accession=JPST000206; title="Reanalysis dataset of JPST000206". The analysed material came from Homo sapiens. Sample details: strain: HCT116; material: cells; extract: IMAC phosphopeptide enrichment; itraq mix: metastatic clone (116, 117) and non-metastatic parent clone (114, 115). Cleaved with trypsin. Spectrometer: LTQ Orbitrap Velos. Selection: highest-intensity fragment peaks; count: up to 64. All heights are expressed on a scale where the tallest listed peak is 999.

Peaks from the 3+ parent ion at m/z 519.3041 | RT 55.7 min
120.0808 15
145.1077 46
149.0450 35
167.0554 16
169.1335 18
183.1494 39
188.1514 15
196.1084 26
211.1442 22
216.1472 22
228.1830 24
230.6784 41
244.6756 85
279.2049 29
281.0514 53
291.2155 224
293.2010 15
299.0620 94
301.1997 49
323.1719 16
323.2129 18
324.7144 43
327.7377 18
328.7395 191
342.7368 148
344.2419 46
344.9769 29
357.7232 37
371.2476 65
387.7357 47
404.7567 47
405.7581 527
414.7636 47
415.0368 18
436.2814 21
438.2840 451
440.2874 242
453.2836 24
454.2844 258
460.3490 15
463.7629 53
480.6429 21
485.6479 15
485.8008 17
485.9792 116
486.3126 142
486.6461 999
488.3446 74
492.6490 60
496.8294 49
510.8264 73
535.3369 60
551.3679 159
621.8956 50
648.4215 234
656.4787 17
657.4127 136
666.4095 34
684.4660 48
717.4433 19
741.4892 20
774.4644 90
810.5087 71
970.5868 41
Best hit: [iTRAQ4plex]-AK[iTRAQ4plex]PVGS[Phospho]PLFK[iTRAQ4plex]
Posterior probability: 99%
Elemental formula: C62[13C]9H119N15[15N]3O18P; Monoisotopic mass: 1554.8900 Da; Mass error: +0.3 ppm; From protein: PHD finger protein 3 (PHF3, Q92576); Protein positions: 278-287; Organism: Homo sapiens; Observed mass: 1554.890 Da
What each peak is:
291.2155	y1
438.2840	y2
551.3679	y3
648.4215	y4
324.7144	y4 2+
216.1472	b1
488.3446	b2
244.6756	b2 2+
293.2010	b3 2+
684.4660	b4
342.7368	b4 2+
741.4892	b5
371.2476	b5 2+
717.4433	y5-H3PO4
774.4644	y6-H3PO4
387.7357	y6-H3PO4 2+
970.5868	y8-H3PO4
485.8008	y8-H3PO4 2+
621.8956	y9-H3PO4 2+
810.5087	b6-H3PO4
405.7581	b6-H3PO4 2+
454.2844	b7-H3PO4 2+
510.8264	b8-H3PO4 2+
188.1514	a1
460.3490	a2
656.4787	a4
486.6461	prec-H3PO4 3+
183.1494	PL-CO internal
211.1442	PL internal
120.0808	immonium F
145.1077	intact tag